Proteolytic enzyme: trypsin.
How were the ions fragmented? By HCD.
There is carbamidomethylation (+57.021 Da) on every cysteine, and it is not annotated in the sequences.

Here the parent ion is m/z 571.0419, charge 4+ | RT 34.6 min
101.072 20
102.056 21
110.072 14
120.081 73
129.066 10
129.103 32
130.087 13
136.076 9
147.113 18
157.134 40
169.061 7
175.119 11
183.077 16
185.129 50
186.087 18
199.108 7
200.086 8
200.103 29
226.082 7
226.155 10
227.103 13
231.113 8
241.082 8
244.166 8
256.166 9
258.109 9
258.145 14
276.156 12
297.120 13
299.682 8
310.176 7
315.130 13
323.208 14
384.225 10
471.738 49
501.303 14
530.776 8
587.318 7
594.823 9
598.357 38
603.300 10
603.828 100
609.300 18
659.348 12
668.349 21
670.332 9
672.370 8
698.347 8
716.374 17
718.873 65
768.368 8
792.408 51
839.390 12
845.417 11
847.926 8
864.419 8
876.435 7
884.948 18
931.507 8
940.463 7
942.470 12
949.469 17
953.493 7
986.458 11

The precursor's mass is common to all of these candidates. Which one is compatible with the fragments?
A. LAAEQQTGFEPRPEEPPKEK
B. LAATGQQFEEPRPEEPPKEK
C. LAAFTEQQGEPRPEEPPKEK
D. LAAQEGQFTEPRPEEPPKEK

LAAQEGQFTEPRPEEPPKEK, option D.

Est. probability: 99%
Peak annotations:
| m/z | ion |
|---|---|
| 101.07 | imm(Q) |
| 102.06 | imm(E) |
| 120.08 | imm(F) |
| 129.10 | y1-18 |
| 130.09 | y1-17 |
| 147.11 | y1 |
| 157.13 | a2 |
| 185.13 | b2 |
| 186.09 | internal GQ |
| 199.11 | internal EP-28 |
| 200.10 | internal AQ |
| 226.16 | internal PK |
| 227.10 | internal EP |
| 256.17 | b3 |
| 258.11 | internal QE |
| 258.15 | y2-18 |
| 276.16 | y2 |
| 297.12 | internal QEG-18 |
| 299.68 | y5(2+) |
| 315.13 | internal QEG |
| 323.21 | internal PPK |
| 384.23 | b4 |
| 501.30 | y4 |
| 594.82 | y10-18(2+) |
| 598.36 | y5 |
| 603.83 | y10(2+) |
| 609.30 | internal PRPEE |
| 659.35 | y11-18(2+) |
| 668.35 | y11(2+) |
| 698.35 | b7 |
| 718.87 | y12(2+) |
| 792.41 | y13(2+) |
| 845.42 | b8 |
| 847.93 | y14-17(2+) |
| 876.44 | y15-17(2+) |
| 884.95 | y15(2+) |
| 940.46 | y16-18(2+) |
| 949.47 | y16(2+) |
| 953.49 | y8 |